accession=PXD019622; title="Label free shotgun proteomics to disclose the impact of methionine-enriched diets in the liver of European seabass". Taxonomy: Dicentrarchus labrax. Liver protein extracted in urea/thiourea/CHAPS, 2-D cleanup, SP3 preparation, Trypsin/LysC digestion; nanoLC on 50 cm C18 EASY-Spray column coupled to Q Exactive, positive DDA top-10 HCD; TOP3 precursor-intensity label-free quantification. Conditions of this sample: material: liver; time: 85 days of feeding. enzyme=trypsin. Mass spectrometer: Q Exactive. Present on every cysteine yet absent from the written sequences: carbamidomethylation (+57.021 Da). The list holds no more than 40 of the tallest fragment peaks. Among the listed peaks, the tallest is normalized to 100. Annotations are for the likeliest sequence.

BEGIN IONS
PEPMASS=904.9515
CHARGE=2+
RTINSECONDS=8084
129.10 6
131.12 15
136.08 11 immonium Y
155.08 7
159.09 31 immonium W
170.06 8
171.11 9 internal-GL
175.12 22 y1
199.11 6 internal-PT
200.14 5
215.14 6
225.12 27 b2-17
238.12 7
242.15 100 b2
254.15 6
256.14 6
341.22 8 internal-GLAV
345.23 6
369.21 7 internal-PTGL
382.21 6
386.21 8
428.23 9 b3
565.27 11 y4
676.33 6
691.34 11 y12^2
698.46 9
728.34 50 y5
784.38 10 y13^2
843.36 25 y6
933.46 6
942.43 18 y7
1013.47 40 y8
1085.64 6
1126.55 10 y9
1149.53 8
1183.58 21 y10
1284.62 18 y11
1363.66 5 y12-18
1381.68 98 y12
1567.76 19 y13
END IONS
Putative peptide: IQWPTGLAVDYFNER
Certainty: 99%
PTMs: none; Formula: C84H121N21O24; Error: -0.5 ppm; Explained intensity: 82%; Backbone bonds with an ion: 11 of 14; Order not fixed by the main ion series: I1-Q2, F12-E14